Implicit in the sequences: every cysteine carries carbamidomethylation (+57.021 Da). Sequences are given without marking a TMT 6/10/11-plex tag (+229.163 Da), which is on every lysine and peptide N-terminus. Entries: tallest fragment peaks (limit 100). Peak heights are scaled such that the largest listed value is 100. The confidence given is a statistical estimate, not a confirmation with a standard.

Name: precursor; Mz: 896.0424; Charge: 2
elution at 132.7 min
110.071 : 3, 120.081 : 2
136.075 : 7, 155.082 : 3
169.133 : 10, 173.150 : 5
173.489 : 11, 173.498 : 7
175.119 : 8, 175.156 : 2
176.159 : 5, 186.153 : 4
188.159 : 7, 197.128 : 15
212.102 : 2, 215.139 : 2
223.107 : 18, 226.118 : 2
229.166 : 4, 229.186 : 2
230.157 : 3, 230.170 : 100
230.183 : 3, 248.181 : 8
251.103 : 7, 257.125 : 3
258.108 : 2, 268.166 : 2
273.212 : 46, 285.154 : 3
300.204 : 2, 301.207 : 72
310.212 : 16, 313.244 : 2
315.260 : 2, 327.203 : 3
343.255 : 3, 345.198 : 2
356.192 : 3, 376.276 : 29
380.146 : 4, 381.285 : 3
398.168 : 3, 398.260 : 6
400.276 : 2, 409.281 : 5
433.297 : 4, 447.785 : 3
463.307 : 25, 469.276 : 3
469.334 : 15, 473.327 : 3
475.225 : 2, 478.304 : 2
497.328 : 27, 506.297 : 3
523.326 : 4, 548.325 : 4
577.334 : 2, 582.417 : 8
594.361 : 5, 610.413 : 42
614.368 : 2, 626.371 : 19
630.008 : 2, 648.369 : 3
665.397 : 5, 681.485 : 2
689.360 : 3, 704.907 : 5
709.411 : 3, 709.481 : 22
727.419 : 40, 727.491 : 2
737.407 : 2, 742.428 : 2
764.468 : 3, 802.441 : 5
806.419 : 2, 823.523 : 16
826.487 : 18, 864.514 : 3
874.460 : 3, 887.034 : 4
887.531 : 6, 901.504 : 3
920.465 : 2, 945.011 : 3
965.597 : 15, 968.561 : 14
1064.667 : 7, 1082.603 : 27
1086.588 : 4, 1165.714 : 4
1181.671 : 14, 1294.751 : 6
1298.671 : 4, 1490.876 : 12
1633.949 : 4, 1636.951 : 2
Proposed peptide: APVLVNAAVTYSK
Match confidence: 0.99
PTMs: only the fixed ones
Formula: C77[13C]8H141N17[15N]2O22
Precursor mass error: -0.3 ppm
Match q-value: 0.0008
Measured neutral mass: 1790.070 Da
Assignments: y1 +K 376.276; y2 +S 463.307; y3 +Y 626.371; y4 +T 727.419; y5 +V 826.487; y7 +AA 968.561; y8 +N 1082.603; y9 +V 1181.671; y10 +L 1294.751; y12 +PV 1490.876; b1 +A 301.207; b2 +P 398.260; b3 +V 497.328; b4 +L 610.413; b5 +V 709.481; b6 +N 823.523; b8 +AA 965.597; b9 +V 1064.667; b10 +T 1165.714; y4-H2O 709.411; a1 273.212; a3 469.334; a4 582.417; a5 681.485; parent-H2O++ 887.034; parent-NH3++ 887.531; PV-CO internal 169.133; PV internal 197.128; YS-CO internal 223.107; YS internal 251.103; NAA internal 257.125; VNA internal 285.154; PVL internal 310.212; LVN internal 327.203; VNAA internal 356.192; PVLV internal 409.281; PVLVN internal 523.326; PVLVNA internal 594.361; immonium Y 136.075; tag ion 230.170

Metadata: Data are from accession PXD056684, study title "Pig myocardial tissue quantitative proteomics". Sample from Sus scrofa domesticus. Conditions of this sample: strain: Large White; material: myocardial tissue. Proteolysis: trypsin. The instrument was Orbitrap Fusion, and the fragmentation method was HCD.